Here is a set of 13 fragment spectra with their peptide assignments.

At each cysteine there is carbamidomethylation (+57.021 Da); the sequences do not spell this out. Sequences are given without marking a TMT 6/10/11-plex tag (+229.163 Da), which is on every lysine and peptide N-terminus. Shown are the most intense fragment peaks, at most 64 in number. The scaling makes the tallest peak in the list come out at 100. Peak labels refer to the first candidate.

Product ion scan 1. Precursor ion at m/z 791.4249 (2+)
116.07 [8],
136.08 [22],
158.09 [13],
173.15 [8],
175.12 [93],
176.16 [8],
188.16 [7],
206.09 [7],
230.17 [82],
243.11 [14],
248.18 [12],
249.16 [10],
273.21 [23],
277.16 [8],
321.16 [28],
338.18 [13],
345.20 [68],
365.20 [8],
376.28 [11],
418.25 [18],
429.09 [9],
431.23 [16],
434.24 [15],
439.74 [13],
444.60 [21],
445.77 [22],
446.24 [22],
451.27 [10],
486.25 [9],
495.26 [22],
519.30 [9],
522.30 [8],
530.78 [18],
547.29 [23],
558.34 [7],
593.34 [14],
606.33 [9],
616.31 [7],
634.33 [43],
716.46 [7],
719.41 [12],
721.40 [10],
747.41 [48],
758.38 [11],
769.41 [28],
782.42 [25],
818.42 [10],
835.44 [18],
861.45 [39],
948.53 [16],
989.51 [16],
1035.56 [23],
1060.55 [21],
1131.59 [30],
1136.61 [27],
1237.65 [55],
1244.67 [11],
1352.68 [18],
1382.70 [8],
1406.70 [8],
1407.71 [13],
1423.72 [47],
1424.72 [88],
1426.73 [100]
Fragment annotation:
| m/z | ion |
|---|---|
| 175.12 | y1 +R |
| 338.18 | y2 +Y |
| 451.27 | y3 +L |
| 522.30 | y4 +A |
| 593.34 | y5 +A |
| 721.40 | y6 +Q |
| 835.44 | y7 +N |
| 948.53 | y8 +L |
| 1035.56 | y9 +S |
| 1136.61 | y10 +T |
| 1237.65 | y11 +T |
| 345.20 | b1 +D |
| 446.24 | b2 +T |
| 547.29 | b3 +T |
| 634.33 | b4 +S |
| 747.41 | b5 +L |
| 861.45 | b6 +N |
| 989.51 | b7 +Q |
| 1060.55 | b8 +A |
| 1131.59 | b9 +A |
| 1244.67 | b10 +L |
| 158.09 | y1-NH3 |
| 321.16 | y2-NH3 |
| 434.24 | y3-NH3 |
| 818.42 | y7-NH3 |
| 616.31 | b4-H2O |
| 418.25 | a2 |
| 519.30 | a3 |
| 606.33 | a4 |
| 719.41 | a5 |
| 782.42 | parent-H2O 2+ |
| 243.11 | int. NQ |
| 249.16 | int. LY-CO |
| 277.16 | int. LY |
| 136.08 | immonium Y |
| 230.17 | whole tag |
Candidate: DTTSLNQAALYR [confident, 99%]
Chemical formula: C65[13C]4H113N18[15N]O23
Precursor mass error: -0.6 ppm
Matched intensity: 61%
Order not shown by the fragments: none

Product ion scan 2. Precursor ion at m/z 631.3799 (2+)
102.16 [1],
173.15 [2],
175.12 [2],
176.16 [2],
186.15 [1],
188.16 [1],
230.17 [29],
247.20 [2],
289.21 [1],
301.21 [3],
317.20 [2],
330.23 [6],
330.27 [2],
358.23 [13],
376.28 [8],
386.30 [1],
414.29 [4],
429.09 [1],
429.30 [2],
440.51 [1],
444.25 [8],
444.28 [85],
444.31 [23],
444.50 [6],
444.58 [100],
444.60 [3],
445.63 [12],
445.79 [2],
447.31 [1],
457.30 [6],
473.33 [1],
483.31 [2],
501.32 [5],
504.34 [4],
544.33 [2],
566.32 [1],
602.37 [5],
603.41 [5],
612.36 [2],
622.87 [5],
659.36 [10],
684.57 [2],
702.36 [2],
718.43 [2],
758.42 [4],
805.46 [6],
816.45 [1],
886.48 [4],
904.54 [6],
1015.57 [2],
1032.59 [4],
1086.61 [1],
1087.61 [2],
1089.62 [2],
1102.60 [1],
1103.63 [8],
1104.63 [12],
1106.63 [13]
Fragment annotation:
| m/z | ion |
|---|---|
| 376.28 | y1 +K |
| 504.34 | y2 +Q |
| 603.41 | y3 +V |
| 718.43 | y4 +D |
| 805.46 | y5 +S |
| 904.54 | y6 +V |
| 358.23 | b1 +Q |
| 457.30 | b2 +V |
| 544.33 | b3 +S |
| 659.36 | b4 +D |
| 758.42 | b5 +V |
| 886.48 | b6 +Q |
| 444.25 | y6-NH3 2+ |
| 330.23 | a1 |
| 429.30 | a2 |
| 622.87 | parent-NH3 2+ |
| 230.17 | whole tag |
Candidate: QVSDVQK [confident, 99%]
Chemical formula: C49[13C]8H98N12[15N]2O17
Precursor mass error: +0.7 ppm
Matched intensity: 27%
Order not shown by the fragments: none

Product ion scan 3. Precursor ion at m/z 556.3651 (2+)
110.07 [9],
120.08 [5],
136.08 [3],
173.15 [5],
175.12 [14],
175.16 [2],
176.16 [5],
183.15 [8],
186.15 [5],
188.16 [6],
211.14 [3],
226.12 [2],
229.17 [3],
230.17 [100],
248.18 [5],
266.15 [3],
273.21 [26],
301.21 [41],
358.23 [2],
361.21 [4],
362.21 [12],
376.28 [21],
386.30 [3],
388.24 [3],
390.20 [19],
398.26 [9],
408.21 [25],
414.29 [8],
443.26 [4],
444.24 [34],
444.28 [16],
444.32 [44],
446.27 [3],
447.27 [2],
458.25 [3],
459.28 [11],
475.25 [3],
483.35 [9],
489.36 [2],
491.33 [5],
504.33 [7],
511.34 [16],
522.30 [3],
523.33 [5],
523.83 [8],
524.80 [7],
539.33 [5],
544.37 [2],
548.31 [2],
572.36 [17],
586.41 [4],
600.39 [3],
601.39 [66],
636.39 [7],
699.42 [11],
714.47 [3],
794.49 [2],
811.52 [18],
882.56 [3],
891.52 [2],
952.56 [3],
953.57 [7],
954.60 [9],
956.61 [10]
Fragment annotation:
| m/z | ion |
|---|---|
| 376.28 | y1 +K |
| 504.33 | y3 +GA |
| 601.39 | y4 +P |
| 714.47 | y5 +L |
| 811.52 | y6 +P |
| 301.21 | b1 +A |
| 398.26 | b2 +P |
| 511.34 | b3 +L |
| 794.49 | y6-NH3 |
| 273.21 | a1 |
| 483.35 | a3 |
| 226.12 | int. PGA |
| 230.17 | whole tag |
Candidate: APLPGAK [probable, 95%]
Chemical formula: C46[13C]8H92N10[15N]2O12
Precursor mass error: -0.9 ppm
Matched intensity: 45%
Order not shown by the fragments: G5-A6

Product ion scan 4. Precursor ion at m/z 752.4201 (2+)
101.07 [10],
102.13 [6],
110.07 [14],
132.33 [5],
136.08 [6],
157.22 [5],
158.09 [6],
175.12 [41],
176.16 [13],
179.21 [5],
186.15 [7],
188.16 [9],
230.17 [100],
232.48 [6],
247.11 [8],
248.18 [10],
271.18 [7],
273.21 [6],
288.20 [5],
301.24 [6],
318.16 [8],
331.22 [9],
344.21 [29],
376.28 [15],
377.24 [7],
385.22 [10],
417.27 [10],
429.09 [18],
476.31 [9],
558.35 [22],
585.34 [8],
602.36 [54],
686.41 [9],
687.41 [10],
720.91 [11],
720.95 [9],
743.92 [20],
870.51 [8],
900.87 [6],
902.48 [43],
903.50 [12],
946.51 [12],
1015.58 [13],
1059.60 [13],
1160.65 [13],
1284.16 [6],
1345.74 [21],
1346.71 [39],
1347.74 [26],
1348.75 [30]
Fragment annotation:
| m/z | ion |
|---|---|
| 175.12 | y1 +R |
| 288.20 | y2 +I |
| 602.36 | y5 +LSN |
| 344.21 | b1 +N |
| 558.35 | b3 +TL |
| 686.41 | b4 +Q |
| 902.48 | b6 +TD |
| 158.09 | y1-NH3 |
| 271.18 | y2-NH3 |
| 385.22 | y3-NH3 |
| 585.34 | y5-NH3 |
| 417.27 | a2 |
| 101.07 | immonium Q |
| 230.17 | whole tag |
Candidate: NTLQTDLSNIR [confident, 99%]
Chemical formula: C60[13C]4H111N18[15N]O22
Precursor mass error: +0.1 ppm
Matched intensity: 46%
Order not shown by the fragments: T2-L3, T5-D6, L7-N9

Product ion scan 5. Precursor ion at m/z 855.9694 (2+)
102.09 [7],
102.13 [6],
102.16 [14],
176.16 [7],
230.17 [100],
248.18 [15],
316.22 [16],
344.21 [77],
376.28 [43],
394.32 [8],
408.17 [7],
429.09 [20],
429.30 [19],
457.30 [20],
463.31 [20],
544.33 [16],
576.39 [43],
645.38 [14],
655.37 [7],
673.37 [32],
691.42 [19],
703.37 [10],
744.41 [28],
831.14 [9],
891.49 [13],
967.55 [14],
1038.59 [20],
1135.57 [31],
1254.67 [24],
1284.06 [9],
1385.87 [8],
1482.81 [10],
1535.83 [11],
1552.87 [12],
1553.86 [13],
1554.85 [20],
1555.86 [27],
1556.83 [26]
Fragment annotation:
| m/z | ion |
|---|---|
| 376.28 | y1 +K |
| 463.31 | y2 +S |
| 576.39 | y3 +L |
| 691.42 | y4 +D |
| 967.55 | y6 +FE |
| 1038.59 | y7 +A |
| 1254.67 | y9 +SE |
| 344.21 | b1 +N |
| 457.30 | b2 +I |
| 544.33 | b3 +S |
| 673.37 | b4 +E |
| 744.41 | b5 +A |
| 891.49 | b6 +F |
| 1135.57 | b8 +ED |
| 655.37 | b4-H2O |
| 316.22 | a1 |
| 429.30 | a2 |
| 645.38 | a4 |
| 230.17 | whole tag |
Candidate: NISEAFEDLSK [confident, 99%]
Chemical formula: C70[13C]8H125N15[15N]2O25
Precursor mass error: +0.1 ppm
Matched intensity: 70%
Order not shown by the fragments: none

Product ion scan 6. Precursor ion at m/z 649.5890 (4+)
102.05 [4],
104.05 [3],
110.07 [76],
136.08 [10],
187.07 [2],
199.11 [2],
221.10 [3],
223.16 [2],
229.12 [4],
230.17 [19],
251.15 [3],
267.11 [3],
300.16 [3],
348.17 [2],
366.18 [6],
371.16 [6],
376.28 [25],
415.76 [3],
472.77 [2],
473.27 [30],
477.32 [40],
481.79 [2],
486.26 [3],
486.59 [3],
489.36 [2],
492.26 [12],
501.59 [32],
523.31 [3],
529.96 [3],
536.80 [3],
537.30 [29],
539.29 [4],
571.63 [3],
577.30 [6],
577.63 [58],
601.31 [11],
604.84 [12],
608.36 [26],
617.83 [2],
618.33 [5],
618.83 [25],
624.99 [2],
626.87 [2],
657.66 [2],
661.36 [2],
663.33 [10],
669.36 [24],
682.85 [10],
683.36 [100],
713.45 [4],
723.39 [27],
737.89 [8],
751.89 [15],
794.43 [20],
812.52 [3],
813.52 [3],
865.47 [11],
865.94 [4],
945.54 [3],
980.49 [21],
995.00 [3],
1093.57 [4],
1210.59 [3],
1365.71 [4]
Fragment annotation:
| m/z | ion |
|---|---|
| 376.28 | y1 +K |
| 477.32 | y2 +T |
| 608.36 | y3 +M |
| 723.39 | y4 +D |
| 794.43 | y5 +A |
| 865.47 | y6 +A |
| 980.49 | y7 +D |
| 1093.57 | y8 +L |
| 415.76 | b3 2+ +NKE |
| 945.54 | b4 +D |
| 473.27 | b4 2+ |
| 537.30 | b5 2+ +Q |
| 618.83 | b6 2+ +Y |
| 1365.71 | b7 +E |
| 683.36 | b7 2+ |
| 751.89 | b8 2+ +H |
| 501.59 | b8 3+ |
| 539.29 | b9 3+ +L |
| 865.94 | b10 2+ +D |
| 577.63 | b10 3+ |
| 601.31 | b11 3+ +A |
| 624.99 | b12 3+ +A |
| 663.33 | b13 3+ +D |
| 187.07 | int. DA |
| 223.16 | int. HL-CO |
| 229.12 | int. LD |
| 251.15 | int. HL |
| 267.11 | int. EH |
| 300.16 | int. LDA |
| 366.18 | int. HLD |
| 102.05 | immonium E |
| 104.05 | immonium M |
| 110.07 | immonium H |
| 136.08 | immonium Y |
| 230.17 | whole tag |
Candidate: NKEDQYEHLDAADMTK [confident, 99%]
Chemical formula: C103[13C]12H182N25[15N]3O37S
Precursor mass error: +0.5 ppm
Matched intensity: 82%
Order not shown by the fragments: N1-E3

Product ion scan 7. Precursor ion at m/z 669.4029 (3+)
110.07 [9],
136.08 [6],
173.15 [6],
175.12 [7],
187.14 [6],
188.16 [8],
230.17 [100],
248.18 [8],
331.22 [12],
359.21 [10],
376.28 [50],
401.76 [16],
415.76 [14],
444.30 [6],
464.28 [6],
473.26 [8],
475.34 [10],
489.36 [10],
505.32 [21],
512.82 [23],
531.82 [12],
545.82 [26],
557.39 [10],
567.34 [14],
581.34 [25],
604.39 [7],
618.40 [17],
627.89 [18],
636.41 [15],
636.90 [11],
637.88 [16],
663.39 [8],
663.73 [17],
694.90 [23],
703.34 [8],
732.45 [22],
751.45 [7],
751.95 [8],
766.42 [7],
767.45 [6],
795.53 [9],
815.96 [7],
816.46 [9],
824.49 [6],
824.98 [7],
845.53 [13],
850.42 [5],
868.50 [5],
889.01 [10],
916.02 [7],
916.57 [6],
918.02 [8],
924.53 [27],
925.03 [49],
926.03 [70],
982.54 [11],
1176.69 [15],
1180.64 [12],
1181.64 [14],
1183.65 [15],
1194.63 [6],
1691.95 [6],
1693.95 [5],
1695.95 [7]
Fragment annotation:
| m/z | ion |
|---|---|
| 376.28 | y1 +K |
| 505.32 | y2 +E |
| 618.40 | y3 +L |
| 732.45 | y4 +N |
| 845.53 | y5 +L |
| 916.57 | y6 +A |
| 1176.69 | y8 +PY |
| 824.49 | y10 2+ +NK |
| 359.21 | b1 +E |
| 473.26 | b2 +N |
| 415.76 | b3 2+ +K |
| 464.28 | b4 2+ +P |
| 545.82 | b5 2+ +Y |
| 581.34 | b6 2+ +A |
| 637.88 | b7 2+ +L |
| 694.90 | b8 2+ +N |
| 751.45 | b9 2+ +L |
| 815.96 | b10 2+ +E |
| 331.22 | a1 |
| 663.39 | parent-H2O 3+ |
| 663.73 | parent-NH3 3+ |
| 136.08 | immonium Y |
| 230.17 | whole tag |
| 751.95 | b9 2+ isotope |
| 816.46 | b10 2+ isotope |
Candidate: ENKPYALNLEK [confident, 99%]
Chemical formula: C83[13C]12H155N18[15N]3O25
Precursor mass error: +2.6 ppm
Matched intensity: 48%
Order not shown by the fragments: none

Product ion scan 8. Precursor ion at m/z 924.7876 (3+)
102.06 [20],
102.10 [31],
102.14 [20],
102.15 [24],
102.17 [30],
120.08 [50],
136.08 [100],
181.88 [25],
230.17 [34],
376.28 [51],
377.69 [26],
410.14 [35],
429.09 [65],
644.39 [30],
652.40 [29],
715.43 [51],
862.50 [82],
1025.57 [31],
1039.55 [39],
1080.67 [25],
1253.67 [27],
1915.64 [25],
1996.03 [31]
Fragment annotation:
| m/z | ion |
|---|---|
| 376.28 | y1 +K |
| 652.40 | y3 +FE |
| 1039.55 | y7 |
| 644.39 | b4 |
| 715.43 | b5 +A |
| 862.50 | b6 +F |
| 1025.57 | b7 +Y |
| 120.08 | immonium F |
| 136.08 | immonium Y |
Candidate: VTVDAFYMDAYEVSNADFEK [probable, 90%]
Chemical formula: C120[13C]8H188N24[15N]2O40S
Precursor mass error: +0.1 ppm
Matched intensity: 53%
Order not shown by the fragments: V1-D4, M8-V13, S14-D17, F18-E19

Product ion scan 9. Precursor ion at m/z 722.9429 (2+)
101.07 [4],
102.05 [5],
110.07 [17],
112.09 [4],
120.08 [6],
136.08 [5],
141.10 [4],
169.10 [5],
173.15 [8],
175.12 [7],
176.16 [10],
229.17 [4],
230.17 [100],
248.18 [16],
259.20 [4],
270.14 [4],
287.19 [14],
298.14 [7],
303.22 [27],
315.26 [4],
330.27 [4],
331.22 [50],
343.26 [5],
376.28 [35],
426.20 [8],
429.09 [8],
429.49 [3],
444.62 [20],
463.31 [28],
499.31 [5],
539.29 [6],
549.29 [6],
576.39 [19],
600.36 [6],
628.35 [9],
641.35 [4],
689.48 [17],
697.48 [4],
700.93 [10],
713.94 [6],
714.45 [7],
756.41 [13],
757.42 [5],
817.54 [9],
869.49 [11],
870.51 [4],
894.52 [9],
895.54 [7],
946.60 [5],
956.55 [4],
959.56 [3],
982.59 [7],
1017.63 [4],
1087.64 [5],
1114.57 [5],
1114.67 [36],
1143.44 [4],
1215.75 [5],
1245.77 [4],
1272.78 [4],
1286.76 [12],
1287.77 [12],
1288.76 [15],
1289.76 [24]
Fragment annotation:
| m/z | ion |
|---|---|
| 376.28 | y1 +K |
| 463.31 | y2 +S |
| 576.39 | y3 +L |
| 689.48 | y4 +L |
| 817.54 | y5 +Q |
| 1114.67 | y8 +PAE |
| 331.22 | b1 +T |
| 499.31 | b3 +PA |
| 628.35 | b4 +E |
| 756.41 | b5 +Q |
| 869.49 | b6 +L |
| 303.22 | a1 |
| 600.36 | a4 |
| 713.94 | parent-H2O 2+ |
| 298.14 | int. PAE |
| 426.20 | int. PAEQ |
| 539.29 | int. PAEQL |
| 101.07 | immonium Q |
| 102.05 | immonium E |
| 230.17 | whole tag |
| 714.45 | parent-H2O 2+ isotope |
Candidate: TPAEQLLSK [confident, 99%]
Chemical formula: C59[13C]8H115N13[15N]2O19
Precursor mass error: +0.7 ppm
Matched intensity: 57%
Order not shown by the fragments: P2-A3

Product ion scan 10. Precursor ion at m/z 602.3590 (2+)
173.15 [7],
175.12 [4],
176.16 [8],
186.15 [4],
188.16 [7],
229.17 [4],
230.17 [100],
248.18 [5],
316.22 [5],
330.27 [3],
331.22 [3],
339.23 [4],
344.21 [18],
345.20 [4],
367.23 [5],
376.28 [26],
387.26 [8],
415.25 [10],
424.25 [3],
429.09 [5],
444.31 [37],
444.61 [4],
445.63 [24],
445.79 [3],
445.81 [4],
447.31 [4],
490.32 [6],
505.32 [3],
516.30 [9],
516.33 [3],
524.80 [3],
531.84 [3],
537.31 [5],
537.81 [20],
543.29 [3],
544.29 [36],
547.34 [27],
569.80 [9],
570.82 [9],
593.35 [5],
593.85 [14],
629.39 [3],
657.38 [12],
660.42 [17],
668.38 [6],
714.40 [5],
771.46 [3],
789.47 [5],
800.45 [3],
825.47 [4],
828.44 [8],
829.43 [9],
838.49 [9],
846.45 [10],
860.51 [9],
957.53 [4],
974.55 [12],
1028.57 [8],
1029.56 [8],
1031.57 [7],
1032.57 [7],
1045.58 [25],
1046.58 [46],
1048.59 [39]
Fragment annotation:
| m/z | ion |
|---|---|
| 376.28 | y1 +K |
| 490.32 | y2 +N |
| 547.34 | y3 +G |
| 660.42 | y4 +I |
| 789.47 | y5 +E |
| 860.51 | y6 +A |
| 344.21 | b1 +N |
| 415.25 | b2 +A |
| 544.29 | b3 +E |
| 657.38 | b4 +I |
| 714.40 | b5 +G |
| 828.44 | b6 +N |
| 771.46 | y5-H2O |
| 316.22 | a1 |
| 387.26 | a2 |
| 516.30 | a3 |
| 629.39 | a4 |
| 800.45 | a6 |
| 593.35 | parent-H2O 2+ |
| 593.85 | parent-NH3 2+ |
| 230.17 | whole tag |
Candidate: NAEIGNK [confident, 99%]
Chemical formula: C46[13C]8H92N12[15N]2O16
Precursor mass error: +0.8 ppm
Matched intensity: 46%
Order not shown by the fragments: none

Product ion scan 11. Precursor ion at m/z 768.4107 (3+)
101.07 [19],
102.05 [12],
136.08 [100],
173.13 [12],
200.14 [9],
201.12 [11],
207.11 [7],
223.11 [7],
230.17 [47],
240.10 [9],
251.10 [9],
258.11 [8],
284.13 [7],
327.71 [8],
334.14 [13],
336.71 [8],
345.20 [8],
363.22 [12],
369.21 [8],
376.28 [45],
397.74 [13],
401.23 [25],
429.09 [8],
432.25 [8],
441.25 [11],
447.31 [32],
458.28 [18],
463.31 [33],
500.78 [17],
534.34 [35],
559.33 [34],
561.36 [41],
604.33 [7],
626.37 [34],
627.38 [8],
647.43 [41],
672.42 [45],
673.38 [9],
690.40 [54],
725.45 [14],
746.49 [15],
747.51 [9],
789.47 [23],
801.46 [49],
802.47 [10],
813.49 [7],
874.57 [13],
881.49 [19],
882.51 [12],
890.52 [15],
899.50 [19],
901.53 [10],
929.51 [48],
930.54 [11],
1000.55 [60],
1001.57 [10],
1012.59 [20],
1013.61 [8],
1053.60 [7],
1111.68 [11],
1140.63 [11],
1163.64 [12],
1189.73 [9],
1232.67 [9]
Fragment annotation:
| m/z | ion |
|---|---|
| 376.28 | y1 +K |
| 447.31 | y2 +A |
| 561.36 | y3 +N |
| 690.40 | y4 +E |
| 789.47 | y5 +V |
| 890.52 | y6 +T |
| 345.20 | b1 +D |
| 458.28 | b2 +L |
| 559.33 | b3 +T |
| 672.42 | b4 +L |
| 801.46 | b5 +E |
| 929.51 | b6 +Q |
| 1000.55 | b7 +A |
| 673.38 | y4-NH3 |
| 173.13 | int. TV-CO |
| 201.12 | int. TV |
| 223.11 | int. YS-CO |
| 240.10 | int. EQ-H2O |
| 251.10 | int. YS |
| 258.11 | int. EQ |
| 101.07 | immonium Q |
| 102.05 | immonium E |
| 136.08 | immonium Y |
| 230.17 | whole tag |
Candidate: DLTLEQAYSYTVENAK [confident, 99%]
Chemical formula: C97[13C]8H165N21[15N]2O34
Precursor mass error: +0.2 ppm
Matched intensity: 57%
Order not shown by the fragments: Y8-Y10

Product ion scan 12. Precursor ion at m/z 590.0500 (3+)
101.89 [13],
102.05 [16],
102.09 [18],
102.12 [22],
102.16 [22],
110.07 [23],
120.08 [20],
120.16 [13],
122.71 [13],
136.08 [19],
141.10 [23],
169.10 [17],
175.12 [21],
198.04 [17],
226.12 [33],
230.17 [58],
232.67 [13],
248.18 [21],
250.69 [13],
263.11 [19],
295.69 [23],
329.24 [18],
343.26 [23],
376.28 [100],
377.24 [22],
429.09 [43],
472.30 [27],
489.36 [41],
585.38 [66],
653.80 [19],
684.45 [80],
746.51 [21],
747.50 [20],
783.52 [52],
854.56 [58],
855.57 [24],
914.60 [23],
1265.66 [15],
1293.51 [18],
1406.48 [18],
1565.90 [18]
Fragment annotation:
| m/z | ion |
|---|---|
| 376.28 | y1 +K |
| 489.36 | y2 +L |
| 914.60 | y7 |
| 343.26 | b1 +I |
| 472.30 | b2 +E |
| 585.38 | b3 +L |
| 684.45 | b4 +V |
| 783.52 | b5 +V |
| 854.56 | b6 +A |
| 141.10 | int. AP-CO |
| 169.10 | int. AP |
| 226.12 | int. PAG |
| 102.05 | immonium E |
| 230.17 | whole tag |
Candidate: IELVVAPAGVTLK [confident, 99%]
Chemical formula: C77[13C]8H148N16[15N]2O21
Precursor mass error: +0.3 ppm
Matched intensity: 54%
Order not shown by the fragments: P7-T11

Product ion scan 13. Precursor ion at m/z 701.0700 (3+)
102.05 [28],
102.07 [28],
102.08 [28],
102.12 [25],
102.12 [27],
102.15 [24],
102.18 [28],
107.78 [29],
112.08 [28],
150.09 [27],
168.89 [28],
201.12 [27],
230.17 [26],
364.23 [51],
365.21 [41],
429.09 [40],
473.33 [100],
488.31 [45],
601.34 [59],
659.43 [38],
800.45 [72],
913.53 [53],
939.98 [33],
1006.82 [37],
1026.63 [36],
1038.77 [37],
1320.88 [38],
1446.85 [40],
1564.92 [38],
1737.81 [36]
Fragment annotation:
| m/z | ion |
|---|---|
| 473.33 | y2 +PK |
| 601.34 | b3 +ELE |
| 800.45 | b5 +QA |
| 913.53 | b6 +L |
| 230.17 | whole tag |
Candidate: ELEQALLATADPFPK [probable, 90%]
Chemical formula: C91[13C]8H159N19[15N]2O28
Precursor mass error: +0.4 ppm
Matched intensity: 27%
Order not shown by the fragments: E1-E3, Q4-A5, L7-F13, P14-K15

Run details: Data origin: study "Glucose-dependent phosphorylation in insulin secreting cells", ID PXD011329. organism=Rattus norvegicus. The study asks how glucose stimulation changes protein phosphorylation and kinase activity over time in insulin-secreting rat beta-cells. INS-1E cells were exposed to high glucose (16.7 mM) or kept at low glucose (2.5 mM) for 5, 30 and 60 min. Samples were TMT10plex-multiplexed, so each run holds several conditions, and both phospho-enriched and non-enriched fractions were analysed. Peptides were generated by digestion with trypsin. Spectra from LTQ Orbitrap Elite.